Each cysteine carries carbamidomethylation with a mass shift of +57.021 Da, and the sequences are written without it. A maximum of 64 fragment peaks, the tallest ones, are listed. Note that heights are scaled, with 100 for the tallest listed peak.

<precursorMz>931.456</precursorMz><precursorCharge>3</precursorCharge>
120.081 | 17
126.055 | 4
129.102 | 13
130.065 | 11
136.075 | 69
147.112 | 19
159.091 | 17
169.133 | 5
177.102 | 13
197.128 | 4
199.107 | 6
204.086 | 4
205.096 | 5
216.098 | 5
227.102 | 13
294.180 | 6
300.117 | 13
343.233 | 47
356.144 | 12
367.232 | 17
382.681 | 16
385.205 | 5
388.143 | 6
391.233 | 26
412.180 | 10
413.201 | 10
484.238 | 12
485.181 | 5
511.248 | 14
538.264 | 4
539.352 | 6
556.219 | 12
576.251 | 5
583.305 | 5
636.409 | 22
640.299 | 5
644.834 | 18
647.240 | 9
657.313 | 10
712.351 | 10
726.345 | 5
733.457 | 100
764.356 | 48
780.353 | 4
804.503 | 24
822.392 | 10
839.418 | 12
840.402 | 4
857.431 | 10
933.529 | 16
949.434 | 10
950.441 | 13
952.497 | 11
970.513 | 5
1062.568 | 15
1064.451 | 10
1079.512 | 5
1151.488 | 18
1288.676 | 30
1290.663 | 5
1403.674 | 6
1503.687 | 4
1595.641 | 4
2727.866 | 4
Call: QSVNVESILGNSCDPEEEAPPPVPVK as its M+1 isotope, probability 90%
Molecular formula: C119H191N31O44S; Matched intensity: 57%; From protein: Phosphoprotein associated with glycosphingolipid-enriched microdomains 1 (PAG1, Q9NWQ8); Residues: 238-263; Residues the ladder does not order: Q1-S2, V3-E6, S7-I8, G10-D14, P15-E16, P22-V23, P24-V25
Annotation: 129.102 (y1-18), 147.112 (y1), 169.133 (PV-28 internal), 197.128 (PV internal), 199.107 (PE-28 internal), 216.098 (b2), 227.102 (PE internal), 294.180 (PPV internal), 343.233 (y3), 356.144 (PEE internal), 367.232 (y7^2), 391.233 (PPPV internal), 412.180 (b4-17), 511.248 (b5-17), 539.352 (y5), 556.219 (PEEEA internal), 636.409 (y6), 640.299 (b6-17), 644.834 (y12^2), 657.313 (b6), 726.345 (b7-18), 733.457 (y7), 804.503 (y8), 839.418 (b8-18), 840.402 (b8-17), 857.431 (b8), 933.529 (y9), 952.497 (b9-18), 970.513 (b9), 1062.568 (y10), 1288.676 (y12), 1503.687 (b14)

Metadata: The sample was sourced from Homo sapiens. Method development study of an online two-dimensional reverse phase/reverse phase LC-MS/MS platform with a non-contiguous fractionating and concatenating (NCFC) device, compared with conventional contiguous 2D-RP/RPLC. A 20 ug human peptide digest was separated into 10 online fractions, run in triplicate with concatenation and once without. Recorded for this sample: fraction: 03. The peptides come from proteins digested with trypsin. Fragmentation mode: HCD.